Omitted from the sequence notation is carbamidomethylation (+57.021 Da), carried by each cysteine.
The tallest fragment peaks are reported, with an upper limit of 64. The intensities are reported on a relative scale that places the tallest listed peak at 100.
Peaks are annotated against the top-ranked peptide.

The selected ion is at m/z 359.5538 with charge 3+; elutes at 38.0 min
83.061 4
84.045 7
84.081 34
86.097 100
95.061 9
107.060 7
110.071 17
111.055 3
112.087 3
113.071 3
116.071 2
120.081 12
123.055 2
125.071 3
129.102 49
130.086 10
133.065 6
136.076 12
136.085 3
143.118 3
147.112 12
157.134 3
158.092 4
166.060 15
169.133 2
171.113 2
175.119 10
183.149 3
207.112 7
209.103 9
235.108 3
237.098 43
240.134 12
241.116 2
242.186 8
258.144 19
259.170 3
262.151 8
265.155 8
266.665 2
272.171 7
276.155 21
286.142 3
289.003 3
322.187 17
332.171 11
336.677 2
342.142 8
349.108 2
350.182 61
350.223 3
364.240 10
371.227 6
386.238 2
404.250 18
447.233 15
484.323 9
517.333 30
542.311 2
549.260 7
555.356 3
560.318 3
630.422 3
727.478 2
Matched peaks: 147.112 = y1+; 276.155 = y2+; 404.250 = y3+; 517.333 = y4+; 259.170 = y4++; 630.422 = y5+; 727.478 = y6+; 364.240 = y6++; 166.060 = b1+; 237.098 = b2+; 350.182 = b3+; 447.233 = b4+; 560.318 = b5+; 129.102 = y1-H2O+; 130.086 = y1-NH3+; 258.144 = y2-H2O+; 386.238 = y3-H2O+; 332.171 = b3-H2O+; 542.311 = b5-H2O+; 209.103 = a2+; 322.187 = a3+; 242.186 = internal IK; 371.227 = internal IKE; 84.045 = immonium E-H2O; 84.081 = immonium K-NH3; 86.097 = immonium L/I; 110.071 = immonium H
Best match: [Formyl]-HAIPIIKEK
Conf.: moderate

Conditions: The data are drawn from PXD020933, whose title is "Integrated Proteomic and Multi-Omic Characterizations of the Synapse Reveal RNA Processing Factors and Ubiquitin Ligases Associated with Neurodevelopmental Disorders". The study's record names Homo sapiens and Mus musculus. Sample conditions: material: cortex; genotype: wild type; treatment: immunoprecipitation with anti-DDX3X; time: adult; extract: immunoprecipitate. Proteins were proteolysed with trypsin. How were the spectra acquired? On Q Exactive, using HCD.